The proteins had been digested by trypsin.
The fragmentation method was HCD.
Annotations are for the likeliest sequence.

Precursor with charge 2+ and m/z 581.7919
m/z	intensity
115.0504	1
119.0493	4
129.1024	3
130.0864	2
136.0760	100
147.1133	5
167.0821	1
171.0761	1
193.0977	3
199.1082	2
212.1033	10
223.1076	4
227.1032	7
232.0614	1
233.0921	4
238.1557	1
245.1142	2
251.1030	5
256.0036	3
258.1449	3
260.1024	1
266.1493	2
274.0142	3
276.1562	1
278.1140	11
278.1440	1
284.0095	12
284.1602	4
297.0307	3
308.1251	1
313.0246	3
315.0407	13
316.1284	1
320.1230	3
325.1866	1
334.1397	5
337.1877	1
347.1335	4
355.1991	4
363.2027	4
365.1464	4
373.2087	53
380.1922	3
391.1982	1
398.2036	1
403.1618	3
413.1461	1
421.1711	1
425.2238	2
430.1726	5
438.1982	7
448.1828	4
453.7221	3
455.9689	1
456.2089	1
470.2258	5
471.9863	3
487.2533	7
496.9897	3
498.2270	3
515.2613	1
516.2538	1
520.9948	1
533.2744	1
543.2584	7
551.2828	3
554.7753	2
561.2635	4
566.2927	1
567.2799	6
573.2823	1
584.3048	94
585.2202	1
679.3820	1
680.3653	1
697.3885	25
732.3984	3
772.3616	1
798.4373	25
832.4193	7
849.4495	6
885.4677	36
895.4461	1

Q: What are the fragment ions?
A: {"Y immonium": 136.08, "y5": 584.30, "y3": 373.21, "y8": 885.47, "y7": 798.44, "y6": 697.39, "b3": 278.11, "int PN": 212.10, "int PNPQ(+0.98)": 438.20, "int PQ(+0.98)": 227.10, "y4": 487.25, "y5-17": 567.28, "y1": 147.11, "y4-17": 470.23, "int YS": 251.10, "y3-18": 355.20, "b4": 365.15, "b5-18": 448.18, "int YS-18": 233.09, "int YS-28": 223.11, "b4-18": 347.13, "b6-18": 561.26, "y2-18": 258.14, "y1-18": 129.10, "y1-17": 130.09, "int PQ(+0.98)-28": 199.11, "parent-17(2+)": 573.28, "b8-18": 772.36, "int LPN": 325.19, "y6-17": 680.37, "b2": 115.05, "y2": 276.16, "y9-17(2+)": 516.25, "int GYS": 308.13, "b3-18": 260.10}

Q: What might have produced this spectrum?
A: GGYSTLPNPQ(+0.98)K, probability 0.99

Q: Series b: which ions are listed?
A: b2, b3 and b4.

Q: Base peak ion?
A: The signal at m/z 136.0760 is annotated Y immonium: the immonium ion of tyrosine.

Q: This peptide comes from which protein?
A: Cas scaffolding protein family member 4 (CASS4, Q9NQ75), residues 229 to 239.

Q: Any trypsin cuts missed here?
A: Missed sites: 0.